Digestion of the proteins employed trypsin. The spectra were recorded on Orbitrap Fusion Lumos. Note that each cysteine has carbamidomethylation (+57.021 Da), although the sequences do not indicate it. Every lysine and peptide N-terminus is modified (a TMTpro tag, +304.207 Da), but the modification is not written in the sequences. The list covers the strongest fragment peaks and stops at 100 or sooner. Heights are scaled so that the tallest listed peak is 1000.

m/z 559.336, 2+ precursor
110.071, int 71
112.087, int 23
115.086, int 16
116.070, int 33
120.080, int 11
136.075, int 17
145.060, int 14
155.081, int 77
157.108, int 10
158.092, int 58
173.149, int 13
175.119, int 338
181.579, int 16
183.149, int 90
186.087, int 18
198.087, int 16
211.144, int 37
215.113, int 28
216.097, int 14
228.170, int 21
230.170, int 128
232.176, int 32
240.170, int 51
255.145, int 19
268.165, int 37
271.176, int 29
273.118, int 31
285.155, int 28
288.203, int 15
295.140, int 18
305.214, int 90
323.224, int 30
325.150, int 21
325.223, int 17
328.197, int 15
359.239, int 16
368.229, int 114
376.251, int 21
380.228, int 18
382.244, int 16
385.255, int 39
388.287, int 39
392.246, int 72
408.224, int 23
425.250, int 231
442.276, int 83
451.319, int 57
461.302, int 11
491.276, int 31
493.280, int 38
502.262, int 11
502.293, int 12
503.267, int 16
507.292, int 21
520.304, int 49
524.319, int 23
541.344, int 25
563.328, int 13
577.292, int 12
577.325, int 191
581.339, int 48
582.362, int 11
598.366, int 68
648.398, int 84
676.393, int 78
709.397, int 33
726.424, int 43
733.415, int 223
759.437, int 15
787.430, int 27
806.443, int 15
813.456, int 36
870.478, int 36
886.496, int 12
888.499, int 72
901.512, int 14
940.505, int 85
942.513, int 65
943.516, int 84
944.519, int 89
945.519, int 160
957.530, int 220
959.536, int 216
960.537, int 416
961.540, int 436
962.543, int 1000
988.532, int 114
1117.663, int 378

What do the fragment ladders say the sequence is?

The neutral mass of the precursor (m/z 559.336, 2+) is 1116.657 Da.

From a start of water plus a proton (19.018), the y ions read from the C-terminal end:
y1 175.119: +156.101 = R
y2 288.203: +113.084 = L/I
y3 385.255: +97.052 = P
y4 442.276: +57.021 = G
y5 541.344: +99.068 = V
y6 598.366: +57.022 = G
y7 726.424: +128.058 = Q
Going from the last y ion to the whole peptide (MH+): 391.24 = S with the terminal +304.21

b fragments, read from the N-terminus, starting with one proton (1.007):
b1 392.246: +391.239 = S with the terminal +304.21
b2 520.304: +128.058 = Q
b3 577.325: +57.021 = G
b4 676.393: +99.068 = V
b5 733.415: +57.022 = G
From the last b ion to the whole peptide (MH+ - H2O): 366.24 = an unresolved gap

The peptide assignment is SQGVGPIR, for which the calculated mass is 1116.658 Da. These steps cannot tell L from I.

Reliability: 99%
Fragment matches: {"1117.663": "p", "175.119": "y1", "425.250": "y4-NH3", "733.415": "b5", "577.325": "b3", "368.229": "y3-NH3", "305.214": "cleaved tag", "648.398": "a4", "442.276": "y4", "676.393": "b4", "392.246": "b1", "598.366": "y6", "158.092": "y1-NH3", "520.304": "b2", "581.339": "y6-NH3", "726.424": "y7", "385.255": "y3", "268.165": "internal-GPI", "709.397": "y7-NH3", "271.176": "y5^2+", "285.155": "internal-QGV", "541.344": "y5", "524.319": "y5-NH3", "112.087": "Imm-R-NH3", "288.203": "y2", "502.293": "b2-H2O", "157.108": "y1-H2O"}